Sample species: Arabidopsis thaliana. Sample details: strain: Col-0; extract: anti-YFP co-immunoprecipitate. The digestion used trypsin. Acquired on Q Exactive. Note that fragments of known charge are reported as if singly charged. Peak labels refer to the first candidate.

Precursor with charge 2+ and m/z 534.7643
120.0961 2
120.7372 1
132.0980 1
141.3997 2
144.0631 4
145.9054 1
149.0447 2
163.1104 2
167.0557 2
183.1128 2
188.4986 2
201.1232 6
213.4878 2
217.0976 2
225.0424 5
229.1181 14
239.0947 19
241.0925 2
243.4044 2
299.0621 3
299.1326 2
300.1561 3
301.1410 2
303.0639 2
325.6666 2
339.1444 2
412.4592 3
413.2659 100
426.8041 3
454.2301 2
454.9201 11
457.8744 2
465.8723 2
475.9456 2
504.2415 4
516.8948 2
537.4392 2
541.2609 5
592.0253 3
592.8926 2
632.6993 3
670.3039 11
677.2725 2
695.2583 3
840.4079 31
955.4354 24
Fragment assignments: 454.2301 -> y4, 541.2609 -> y5 +S, 670.3039 -> y6 +E, 840.4079 -> y8 +AV, 955.4354 -> y9 +D, 229.1181 -> b2 +ID, 300.1561 -> b3 +A, 201.1232 -> a2
Best candidate: IDAVESYGSK
Assignment confidence: confident
Mods: none | Molecular formula: C46H73N11O18 | Calculated monoisotopic mass: 1067.5135 Da | Matched intensity: 32% | Backbone bonds with an ion: 6 of 9 | Order not shown by the fragments: Y7-K10